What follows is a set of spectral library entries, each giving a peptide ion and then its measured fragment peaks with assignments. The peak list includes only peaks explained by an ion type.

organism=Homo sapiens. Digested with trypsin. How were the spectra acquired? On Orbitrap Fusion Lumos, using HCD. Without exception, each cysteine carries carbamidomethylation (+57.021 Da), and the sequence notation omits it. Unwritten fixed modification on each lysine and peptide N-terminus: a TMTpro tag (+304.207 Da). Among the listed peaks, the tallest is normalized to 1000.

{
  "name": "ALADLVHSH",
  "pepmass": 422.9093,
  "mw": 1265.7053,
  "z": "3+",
  "msms": [[376.252, 1000, "b1"], [489.336, 630, "b2"], [675.399, 509, "b4"], [243.109, 454, "y2"], [225.098, 433, "y2-H2O"], [110.071, 376, "imm. H"], [156.077, 267, "y1"], [380.168, 242, "y3"], [305.214, 175, "tag ion"], [560.372, 156, "b3"], [348.257, 141, "a1"], [362.157, 133, "y3-H2O"], [237.134, 127, "internal VH"], [324.167, 89, "internal VHS"], [201.123, 86, "internal DL-CO"], [461.341, 73, "a2"], [190.587, 67, "y3 2+"], [479.236, 60, "y4"], [437.250, 45, "internal LVHS"], [300.155, 45, "internal LAD"], [707.345, 41, "y6"], [788.482, 40, "b5"], [229.118, 38, "internal DL"], [592.319, 37, "y5"], [350.219, 37, "internal LVH"], [306.156, 33, "internal VHS-H2O"], [209.139, 31, "internal VH-CO"], [461.225, 29, "y4-H2O"], [465.245, 27, "internal DLVH"], [296.663, 24, "y5 2+"], [240.122, 24, "y4 2+"], [187.071, 21, "internal AD"]]
}
ID confidence: 99%

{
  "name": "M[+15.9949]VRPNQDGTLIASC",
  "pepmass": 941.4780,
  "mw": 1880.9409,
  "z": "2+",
  "msms": [[909.478, 1000, "parent-CH4SO 2+"], [716.880, 677, "b10 2+"], [266.080, 432, "y2"], [179.048, 386, "y1"], [773.422, 340, "b11 2+"], [581.304, 320, "b7 2+"], [660.338, 307, "b9 2+"], [808.941, 249, "b12 2+"], [1481.836, 164, "b11-CH4SO"], [1097.601, 146, "b7-CH4SO"], [1368.753, 140, "b10-CH4SO"], [337.117, 115, "y3"], [1432.756, 104, "b10"], [1161.598, 84, "b7"], [1545.835, 81, "b11"], [1552.875, 76, "b12-CH4SO"], [852.456, 73, "b13 2+"], [707.875, 72, "b10-H2O 2+"], [1255.668, 71, "b9-CH4SO"], [1517.842, 69, "a11"], [1319.677, 56, "b9"], [450.201, 52, "y4"], [1404.763, 52, "a10"], [932.469, 47, "parent-H2O 2+"], [690.394, 42, "b3-NH3"], [1331.624, 39, "y12"], [319.107, 38, "y3-H2O"]]
}
ID confidence: 99%

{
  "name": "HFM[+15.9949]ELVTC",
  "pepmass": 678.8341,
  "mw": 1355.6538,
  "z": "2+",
  "msms": [[433.214, 1000, "b4 2+"], [489.756, 327, "b5 2+"], [280.096, 250, "y2"], [442.274, 199, "b1"], [179.049, 174, "y1"], [589.342, 103, "b2"], [865.419, 100, "b4"], [978.502, 88, "b5"], [305.214, 77, "tag ion"], [801.421, 70, "b4-CH4SO"], [914.504, 54, "b5-CH4SO"], [120.081, 40, "imm. F"], [414.279, 35, "a1"], [736.377, 35, "b3"], [277.085, 33, "internal M[+15.9949]E"], [950.507, 30, "a5"], [424.154, 29, "internal FM[+15.9949]E"], [110.072, 28, "imm. H"], [390.170, 26, "internal M[+15.9949]EL"], [1013.573, 26, "b6-CH4SO"], [262.086, 25, "y2-H2O"], [1077.568, 25, "b6"], [561.348, 22, "a2"]]
}
ID confidence: 99%